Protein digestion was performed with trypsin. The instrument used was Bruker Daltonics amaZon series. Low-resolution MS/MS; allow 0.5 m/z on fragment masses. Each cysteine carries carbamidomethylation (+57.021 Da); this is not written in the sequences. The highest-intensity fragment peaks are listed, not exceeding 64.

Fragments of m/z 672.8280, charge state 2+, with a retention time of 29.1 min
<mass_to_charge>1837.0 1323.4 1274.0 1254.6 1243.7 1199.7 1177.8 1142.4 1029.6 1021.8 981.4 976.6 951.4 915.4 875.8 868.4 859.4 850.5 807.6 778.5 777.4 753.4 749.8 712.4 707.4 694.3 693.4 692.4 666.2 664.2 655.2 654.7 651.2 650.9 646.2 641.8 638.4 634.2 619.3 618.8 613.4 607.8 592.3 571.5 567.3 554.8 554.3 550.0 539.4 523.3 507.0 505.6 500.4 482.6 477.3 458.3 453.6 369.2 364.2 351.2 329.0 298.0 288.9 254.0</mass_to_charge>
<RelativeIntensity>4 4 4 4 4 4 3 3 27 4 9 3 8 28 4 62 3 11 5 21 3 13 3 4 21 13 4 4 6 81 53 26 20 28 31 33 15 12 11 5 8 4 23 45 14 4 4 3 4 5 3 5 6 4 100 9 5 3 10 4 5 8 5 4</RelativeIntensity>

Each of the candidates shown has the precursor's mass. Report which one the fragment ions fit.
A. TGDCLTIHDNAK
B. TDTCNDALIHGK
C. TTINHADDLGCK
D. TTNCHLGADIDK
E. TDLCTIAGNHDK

(C)

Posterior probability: 0.99
Ion assignments: y3 +GCK 364.2, y4 +L 477.3, y5 +D 592.3, y6 +D 707.4, y7 +A 778.5, y8 +H 915.4, y8(2+) 458.3, y9 +N 1029.6, y10 +I 1142.4, y10(2+) 571.5, y11 +T 1243.7, b5 567.3, b6 +A 638.4, b7 +D 753.4, b8 +D 868.4, b9 +L 981.4, y11-H2O(2+) 613.4, b8-H2O 850.5, a5 539.4, parent-H2O(2+) 664.2